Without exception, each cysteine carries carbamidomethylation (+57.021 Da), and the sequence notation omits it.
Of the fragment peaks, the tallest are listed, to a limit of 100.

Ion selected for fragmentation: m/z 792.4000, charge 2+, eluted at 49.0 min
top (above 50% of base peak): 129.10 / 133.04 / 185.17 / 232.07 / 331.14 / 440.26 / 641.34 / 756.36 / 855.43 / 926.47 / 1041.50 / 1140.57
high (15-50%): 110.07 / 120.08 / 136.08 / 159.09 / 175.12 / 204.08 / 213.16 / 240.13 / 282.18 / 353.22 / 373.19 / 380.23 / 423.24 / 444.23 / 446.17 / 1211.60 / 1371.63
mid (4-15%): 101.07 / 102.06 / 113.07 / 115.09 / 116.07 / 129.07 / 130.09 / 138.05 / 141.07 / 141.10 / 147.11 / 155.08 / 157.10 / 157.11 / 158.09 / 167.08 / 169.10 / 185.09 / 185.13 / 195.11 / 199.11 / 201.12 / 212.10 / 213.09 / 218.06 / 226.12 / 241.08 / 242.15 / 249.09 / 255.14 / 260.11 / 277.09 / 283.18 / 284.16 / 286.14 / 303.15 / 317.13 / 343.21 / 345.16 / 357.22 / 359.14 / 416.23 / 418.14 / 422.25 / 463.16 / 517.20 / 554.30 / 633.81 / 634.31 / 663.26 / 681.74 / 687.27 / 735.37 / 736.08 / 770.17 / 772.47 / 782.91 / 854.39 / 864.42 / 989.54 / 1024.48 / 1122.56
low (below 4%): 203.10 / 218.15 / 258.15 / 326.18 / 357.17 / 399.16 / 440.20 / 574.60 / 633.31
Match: LVCAVDAVDSNPPAR [almost certain, 99%]
Molecular formula: C66H110N20O23S
Precursor neutral mass: 1582.785 Da
Order taken from the database: L1-V2, P13-A14
Ions assigned: 175.12 [y1], 343.21 [y3], 440.26 [y4], 554.30 [y5], 641.34 [y6], 756.36 [y7], 855.43 [y8], 926.47 [y9], 1041.50 [y10], 1140.57 [y11], 1211.60 [y12], 1371.63 [y13], 213.16 [b2], 373.19 [b3], 444.23 [b4], 157.11 [y1-H2O], 158.09 [y1-NH3], 326.18 [y3-NH3], 422.25 [y4-H2O], 423.24 [y4-NH3], 1024.48 [y10-NH3], 1122.56 [y11-H2O], 185.17 [a2], 416.23 [a4], 141.10 [int PA-CO], 169.10 [int PA], 195.11 [int PP], 204.08 [int CA-CO], 212.10 [int NP], 232.07 [int CA], 260.11 [int VC], 286.14 [int AVD], 331.14 [int VCA], 357.17 [int AVDA], 446.17 [int CAVD], 133.04 [immonium C(cam)]

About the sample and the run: Source organism: Homo sapiens. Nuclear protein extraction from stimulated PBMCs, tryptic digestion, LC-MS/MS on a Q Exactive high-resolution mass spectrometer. Recorded for this sample: material: peripheral blood mononuclear cells; treatment: inflammatory stimulation; extract: nuclear proteins; method: Q Exactive LC-MS/MS. Protease: trypsin. Fragmentation: HCD.